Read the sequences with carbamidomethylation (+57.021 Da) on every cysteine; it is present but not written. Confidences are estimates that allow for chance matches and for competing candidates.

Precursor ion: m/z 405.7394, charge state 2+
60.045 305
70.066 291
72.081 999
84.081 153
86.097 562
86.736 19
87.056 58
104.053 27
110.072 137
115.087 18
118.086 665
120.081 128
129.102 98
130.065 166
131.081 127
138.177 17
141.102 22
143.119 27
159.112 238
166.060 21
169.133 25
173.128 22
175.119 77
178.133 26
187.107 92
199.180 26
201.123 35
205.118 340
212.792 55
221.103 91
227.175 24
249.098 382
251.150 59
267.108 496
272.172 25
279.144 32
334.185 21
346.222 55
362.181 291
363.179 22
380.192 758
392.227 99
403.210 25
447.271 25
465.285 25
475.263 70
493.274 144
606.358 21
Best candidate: EHLLLSV
Assignment confidence: highly likely
Error: -0.6 ppm
Share of listed intensity explained: 73%
Bond coverage: 5 of 6
Measured neutral mass: 809.464 Da
Labelled peaks: 60.045 is immonium S, 72.081 is immonium V, 86.097 is immonium L/I, 110.072 is immonium H, 118.086 is y1, 173.128 is int(LS-CO), 187.107 is y2-H2O, 199.180 is int(LL-CO), 201.123 is int(LS), 205.118 is y2, 227.175 is int(LL), 249.098 is b2-H2O, 251.150 is int(HL), 267.108 is b2, 362.181 is b3-H2O, 380.192 is b3, 475.263 is b4-H2O, 493.274 is b4, 606.358 is b5

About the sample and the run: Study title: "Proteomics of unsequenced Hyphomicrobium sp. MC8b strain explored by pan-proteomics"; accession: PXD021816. The analysed material came from Hyphomicrobium sp. MC8b. The enzyme used for digestion was trypsin. Spectra were acquired on Q Exactive HF.